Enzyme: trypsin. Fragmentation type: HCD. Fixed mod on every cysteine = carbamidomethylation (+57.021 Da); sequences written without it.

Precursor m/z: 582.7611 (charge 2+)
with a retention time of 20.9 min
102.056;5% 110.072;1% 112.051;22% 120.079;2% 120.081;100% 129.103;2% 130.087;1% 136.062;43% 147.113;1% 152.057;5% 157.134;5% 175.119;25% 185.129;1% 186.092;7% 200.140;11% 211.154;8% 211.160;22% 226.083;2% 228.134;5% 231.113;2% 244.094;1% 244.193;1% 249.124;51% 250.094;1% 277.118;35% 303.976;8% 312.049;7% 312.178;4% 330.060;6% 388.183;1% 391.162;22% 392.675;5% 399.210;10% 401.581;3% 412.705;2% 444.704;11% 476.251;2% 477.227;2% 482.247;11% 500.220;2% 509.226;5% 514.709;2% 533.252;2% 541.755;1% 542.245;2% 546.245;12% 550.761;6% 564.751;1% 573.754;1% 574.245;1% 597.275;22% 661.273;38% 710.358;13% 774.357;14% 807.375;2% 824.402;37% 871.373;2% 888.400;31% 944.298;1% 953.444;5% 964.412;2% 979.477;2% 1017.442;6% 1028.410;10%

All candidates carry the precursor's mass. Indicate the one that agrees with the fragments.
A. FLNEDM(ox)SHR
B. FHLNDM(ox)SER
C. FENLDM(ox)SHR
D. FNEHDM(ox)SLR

C.

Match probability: 99%
Identified fragments:
  102.056 immonium E
  110.072 immonium H
  120.081 immonium F
  175.119 y1
  200.140 internal NL-CO
  226.083 internal EN-H2O
  228.134 internal NL
  244.094 internal EN
  249.124 a2
  277.118 b2
  312.178 y2
  391.162 b3
  399.210 y3
  412.705 y7-CH4SO++
  444.704 y7++
  477.227 y8-CH4SO++
  482.247 y4-CH4SO
  500.220 y8-H2O++
  509.226 y8++
  546.245 y4
  550.761 p-CH4SO++
  573.754 p-H2O++
  574.245 p-NH3++
  597.275 y5-CH4SO
  661.273 y5
  710.358 y6-CH4SO
  774.357 y6
  824.402 y7-CH4SO
  871.373 y7-NH3
  888.400 y7
  953.444 y8-CH4SO
  1017.442 y8